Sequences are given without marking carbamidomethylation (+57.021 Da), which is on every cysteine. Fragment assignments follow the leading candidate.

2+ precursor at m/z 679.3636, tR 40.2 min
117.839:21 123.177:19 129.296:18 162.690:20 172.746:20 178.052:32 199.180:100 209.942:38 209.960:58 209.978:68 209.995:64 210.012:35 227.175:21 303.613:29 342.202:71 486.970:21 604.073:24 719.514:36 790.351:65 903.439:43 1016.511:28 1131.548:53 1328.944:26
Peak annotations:
ion	m/z
y7	790.351
y8 +L	903.439
y9 +L	1016.511
y10 +D	1131.548
b2 +II	227.175
b3 +D	342.202
a2	199.180
Top candidate: IIDLLESNESPK (90%)
Modified residues: none
Mass error: -0.7 ppm
Cleavages seen: 4 of 11
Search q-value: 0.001
Protein's organism: Dictyostelium discoideum

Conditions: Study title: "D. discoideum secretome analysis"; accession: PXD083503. The biological material was derived from Dictyostelium discoideum. Conditions of this sample: material: culture supernatant (secretome); treatment: starvation; time: 6 h; medium: phosphate buffer-sorbitol with 100 µM CaCl2. Proteins were subjected to digestion with trypsin. Measurements were performed with Q Exactive as the instrument.